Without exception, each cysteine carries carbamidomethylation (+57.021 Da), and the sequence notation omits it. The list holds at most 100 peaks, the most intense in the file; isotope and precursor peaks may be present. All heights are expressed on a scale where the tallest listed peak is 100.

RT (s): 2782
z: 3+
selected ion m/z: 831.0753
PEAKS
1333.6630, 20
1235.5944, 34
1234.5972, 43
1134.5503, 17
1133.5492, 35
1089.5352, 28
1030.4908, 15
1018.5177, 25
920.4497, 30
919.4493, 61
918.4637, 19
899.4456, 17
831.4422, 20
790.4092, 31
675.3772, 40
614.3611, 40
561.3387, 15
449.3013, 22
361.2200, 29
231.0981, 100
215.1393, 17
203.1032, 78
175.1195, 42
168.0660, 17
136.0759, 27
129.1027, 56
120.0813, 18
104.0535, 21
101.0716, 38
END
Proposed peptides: {"TEIDKPSQMQVTDVQ[+0.9840]DNSISVR": 0.98}
Mass error: +5.3 ppm
Explained intensity: 72%
Cleavages seen: 13 of 21
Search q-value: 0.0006
Source protein: Fibronectin (FN1, Q28377)
Location: 1631-1652
Protein's organism: Equus caballus
Order not shown by the fragments: T1-E2, I3-Q8, S18-I19, S20-V21
Labelled peaks: 175.12 [y1+] | 361.22 [y3+] | 561.34 [y5+] | 675.38 [y6+] | 790.41 [y7+] | 919.45 [y8+] | 1018.52 [y9+] | 1133.55 [y10+] | 1234.60 [y11+] | 1333.66 [y12+] | 231.10 [b2+] | 899.45 [b8+] | 1030.49 [b9+] | 203.10 [a2+] | 101.07 [Q immonium] | 104.05 [M immonium] | 920.45 [y8+ iso1] | 1134.55 [y10+ iso1] | 1235.59 [y11+ iso1]

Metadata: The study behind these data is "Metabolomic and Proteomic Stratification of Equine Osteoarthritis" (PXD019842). Sample organism: Equus caballus. Cleavage enzyme: trypsin. Spectra were acquired on Q Exactive.